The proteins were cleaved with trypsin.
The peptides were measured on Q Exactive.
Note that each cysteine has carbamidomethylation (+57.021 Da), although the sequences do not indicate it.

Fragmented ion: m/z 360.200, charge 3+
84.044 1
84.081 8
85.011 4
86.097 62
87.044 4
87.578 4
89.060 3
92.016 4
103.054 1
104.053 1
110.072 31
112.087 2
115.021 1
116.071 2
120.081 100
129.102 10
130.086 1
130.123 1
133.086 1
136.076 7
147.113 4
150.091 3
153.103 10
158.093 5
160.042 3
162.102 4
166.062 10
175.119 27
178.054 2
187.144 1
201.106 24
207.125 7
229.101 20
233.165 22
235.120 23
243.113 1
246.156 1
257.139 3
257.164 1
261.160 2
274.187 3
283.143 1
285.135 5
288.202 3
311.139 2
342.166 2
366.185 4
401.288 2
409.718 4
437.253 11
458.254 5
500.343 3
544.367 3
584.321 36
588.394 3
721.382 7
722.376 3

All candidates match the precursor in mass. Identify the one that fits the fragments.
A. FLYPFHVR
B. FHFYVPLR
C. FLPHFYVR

Option: C; peptide: FLPHFYVR. b and y ion matches: 4 for A, 3 for B and 7 for C.

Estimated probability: 0.99
Fragment ions: 86.097 = imm(L/I), 110.072 = imm(H), 112.087 = imm(R-NH3), 120.081 = imm(F), 136.076 = imm(Y), 158.093 = y1-NH3, 175.119 = y1, 207.125 = int PH-CO, 233.165 = a2, 235.120 = int PH, 257.139 = int HF-CO, 257.164 = y2-NH3, 261.160 = b2, 274.187 = y2, 283.143 = int FY-CO, 285.135 = int HF, 311.139 = int FY, 409.718 = y6 2+, 437.253 = y3, 584.321 = y4, 721.382 = y5